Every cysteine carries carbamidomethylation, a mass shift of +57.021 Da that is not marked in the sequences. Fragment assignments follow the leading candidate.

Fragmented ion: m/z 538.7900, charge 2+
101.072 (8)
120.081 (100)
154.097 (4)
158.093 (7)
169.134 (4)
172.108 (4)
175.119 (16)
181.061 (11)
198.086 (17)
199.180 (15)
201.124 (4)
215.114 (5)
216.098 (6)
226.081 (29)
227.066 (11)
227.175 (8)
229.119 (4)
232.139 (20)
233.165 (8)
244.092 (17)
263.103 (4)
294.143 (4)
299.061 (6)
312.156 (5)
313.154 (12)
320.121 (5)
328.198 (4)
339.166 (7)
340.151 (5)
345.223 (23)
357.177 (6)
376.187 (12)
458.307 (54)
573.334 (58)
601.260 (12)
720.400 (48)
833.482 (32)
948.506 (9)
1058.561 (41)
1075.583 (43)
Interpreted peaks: y1 at 175.119, y2 at 232.139, y3 at 345.223, y4 at 458.307, y5 at 573.334, y6 at 720.400, y7 at 833.482, y8 at 948.506, b2 at 244.092, b3 at 357.177, y1-NH3 at 158.093, y2-NH3 at 215.114, y3-NH3 at 328.198, b2-H2O at 226.081, b2-NH3 at 227.066, b3-H2O at 339.166, b3-NH3 at 340.151, b5-H2O at 601.260, a1 at 101.072, a2 at 216.098, internal LL-CO at 199.180, internal DL-CO at 201.124, internal LL at 227.175, internal DL at 229.119, internal FD at 263.103, internal DLF at 376.187, F immonium at 120.081
Possible identities:
1. QDLFDLLGR - 0.99
Theoretical neutral mass: 1075.5662 Da
Mass error: -0.7 ppm
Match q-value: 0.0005
From protein: Phenylalanine--tRNA ligase beta subunit (DASC09_018650, A0AAV5QHX1)
Residues: 9-17
Measured neutral mass: 1075.565 Da

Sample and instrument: Sampled organism(s): Saccharomycopsis capsularis. Recorded for this sample: strain: CBS7262; material: cells; time: vegetative growth, 3 days; medium: YPD agar. Digestion of the proteins employed trypsin. Measurements were performed with Q Exactive as the instrument. Fragment m/z values are singly charged equivalents where a charge could be assigned, and as recorded otherwise.